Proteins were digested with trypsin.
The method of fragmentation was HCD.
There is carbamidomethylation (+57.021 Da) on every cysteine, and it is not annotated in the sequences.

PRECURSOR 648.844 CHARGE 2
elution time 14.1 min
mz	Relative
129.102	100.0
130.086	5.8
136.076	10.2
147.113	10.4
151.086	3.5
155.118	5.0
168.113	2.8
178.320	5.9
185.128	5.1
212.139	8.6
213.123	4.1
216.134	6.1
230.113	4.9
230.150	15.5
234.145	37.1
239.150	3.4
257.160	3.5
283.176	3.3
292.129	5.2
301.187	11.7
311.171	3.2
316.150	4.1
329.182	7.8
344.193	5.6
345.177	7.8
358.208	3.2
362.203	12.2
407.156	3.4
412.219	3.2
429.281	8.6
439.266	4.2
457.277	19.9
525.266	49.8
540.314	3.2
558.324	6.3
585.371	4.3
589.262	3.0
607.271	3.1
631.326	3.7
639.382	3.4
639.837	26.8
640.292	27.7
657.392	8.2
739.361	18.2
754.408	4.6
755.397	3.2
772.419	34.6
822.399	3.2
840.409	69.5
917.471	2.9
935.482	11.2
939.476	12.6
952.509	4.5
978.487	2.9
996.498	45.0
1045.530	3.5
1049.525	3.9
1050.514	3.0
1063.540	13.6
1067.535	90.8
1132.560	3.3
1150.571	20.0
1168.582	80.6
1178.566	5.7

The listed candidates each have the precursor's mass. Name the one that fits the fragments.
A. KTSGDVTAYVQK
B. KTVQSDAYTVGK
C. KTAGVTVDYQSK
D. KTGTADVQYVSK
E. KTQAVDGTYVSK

C

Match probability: 99%
Fragment annotation: 129.10: y1-H2O; 130.09: y1-NH3; 136.08: Imm-Y; 147.11: y1; 212.14: b2-H2O; 213.12: b2-NH3; 216.13: y2-H2O; 230.11: internal TAG; 230.15: b2; 234.15: y2; 283.18: b3-H2O; 292.13: internal YQ; 301.19: b3; 316.15: internal TVD; 329.18: internal TAGV; 344.19: y3-H2O; 345.18: y3-NH3; 358.21: b4; 362.20: y3; 407.16: internal DYQ; 429.28: a5; 439.27: b5-H2O; 457.28: b5; 525.27: y4; 540.31: b6-H2O; 558.32: b6; 639.38: b7-H2O; 639.84: parent-H2O^2; 640.29: y5; 657.39: b7; 739.36: y6; 754.41: b8-H2O; 755.40: b8-NH3; 772.42: b8; 822.40: y7-H2O; 840.41: y7; 917.47: b9-H2O; 935.48: b9; 939.48: y8; 978.49: y9-H2O; 996.50: y9; 1045.53: b10-H2O; 1049.53: y10-H2O; 1050.51: y10-NH3; 1063.54: b10; 1067.54: y10; 1132.56: b11-H2O; 1150.57: b11; 1168.58: y11